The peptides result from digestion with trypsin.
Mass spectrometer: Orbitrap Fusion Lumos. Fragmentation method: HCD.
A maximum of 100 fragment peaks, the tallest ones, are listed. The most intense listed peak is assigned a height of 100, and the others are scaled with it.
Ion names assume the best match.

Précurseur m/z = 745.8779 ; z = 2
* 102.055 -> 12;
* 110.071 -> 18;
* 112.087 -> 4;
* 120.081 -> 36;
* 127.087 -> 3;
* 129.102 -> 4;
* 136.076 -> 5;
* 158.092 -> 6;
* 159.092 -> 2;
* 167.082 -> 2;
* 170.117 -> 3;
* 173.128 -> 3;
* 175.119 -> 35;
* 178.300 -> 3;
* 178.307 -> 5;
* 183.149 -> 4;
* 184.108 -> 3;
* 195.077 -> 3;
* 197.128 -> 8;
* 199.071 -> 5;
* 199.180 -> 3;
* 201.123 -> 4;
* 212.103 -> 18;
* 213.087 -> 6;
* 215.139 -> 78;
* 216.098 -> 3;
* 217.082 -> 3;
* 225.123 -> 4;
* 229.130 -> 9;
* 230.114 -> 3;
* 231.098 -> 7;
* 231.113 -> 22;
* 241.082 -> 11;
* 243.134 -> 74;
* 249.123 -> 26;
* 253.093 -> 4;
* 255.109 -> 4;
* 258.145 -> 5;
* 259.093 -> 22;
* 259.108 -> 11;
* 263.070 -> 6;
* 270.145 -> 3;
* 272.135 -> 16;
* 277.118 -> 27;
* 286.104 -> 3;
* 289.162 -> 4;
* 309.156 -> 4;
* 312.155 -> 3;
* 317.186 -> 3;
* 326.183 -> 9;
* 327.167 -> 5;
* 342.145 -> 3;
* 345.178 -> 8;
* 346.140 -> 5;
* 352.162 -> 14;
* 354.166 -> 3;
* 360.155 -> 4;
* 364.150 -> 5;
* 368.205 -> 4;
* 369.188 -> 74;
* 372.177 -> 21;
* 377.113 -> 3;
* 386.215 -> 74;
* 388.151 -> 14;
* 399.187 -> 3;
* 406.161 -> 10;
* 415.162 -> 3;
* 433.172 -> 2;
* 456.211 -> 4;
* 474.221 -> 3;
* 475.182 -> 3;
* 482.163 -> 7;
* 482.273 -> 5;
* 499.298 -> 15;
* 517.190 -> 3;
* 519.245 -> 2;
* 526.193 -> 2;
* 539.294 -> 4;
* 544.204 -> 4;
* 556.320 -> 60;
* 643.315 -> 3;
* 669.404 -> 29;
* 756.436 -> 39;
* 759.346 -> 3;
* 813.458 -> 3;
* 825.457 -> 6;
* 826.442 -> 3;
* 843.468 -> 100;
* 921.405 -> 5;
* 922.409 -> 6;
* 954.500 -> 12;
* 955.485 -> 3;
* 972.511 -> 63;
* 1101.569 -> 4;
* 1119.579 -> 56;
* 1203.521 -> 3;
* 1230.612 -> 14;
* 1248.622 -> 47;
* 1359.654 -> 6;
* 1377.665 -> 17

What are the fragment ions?
175.12 y1 +R, 289.16 y2 +N, 386.22 y3 +P, 499.30 y4 +L, 556.32 y5 +G, 669.40 y6 +L, 756.44 y7 +S, 843.47 y8 +S, 972.51 y9 +E, 1119.58 y10 +F, 1248.62 y11 +E, 1377.67 y12 +E, 243.13 b2 +IE, 372.18 b3 +E, 519.25 b4 +F, 158.09 y1-17, 272.14 y2-17, 368.21 y3-18, 369.19 y3-17, 482.27 y4-17, 539.29 y5-17, 825.46 y8-18, 826.44 y8-17, 954.50 y9-18, 955.49 y9-17, 1101.57 y10-18, 1230.61 y11-18, 1359.65 y12-18, 225.12 b2-18, 354.17 b3-18, 215.14 a2, 173.13 int SL-28, 184.11 int PN-28, 199.07 int ES-18, 201.12 int SL, 212.10 int PN, 217.08 int ES, 231.10 int EE-28, 241.08 int EE-18, 249.12 int EF-28, 258.15 int SLG, 259.09 int EE, 259.11 int EF-18, 277.12 int EF, 345.18 int SSLG, 346.14 int FES-18, 364.15 int FES, 388.15 int EEF-18, 406.16 int EEF, 102.06 E immonium, 112.09 R-17 immonium, 120.08 F immonium

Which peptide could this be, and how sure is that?
IEEFESSLGLPNR (99%)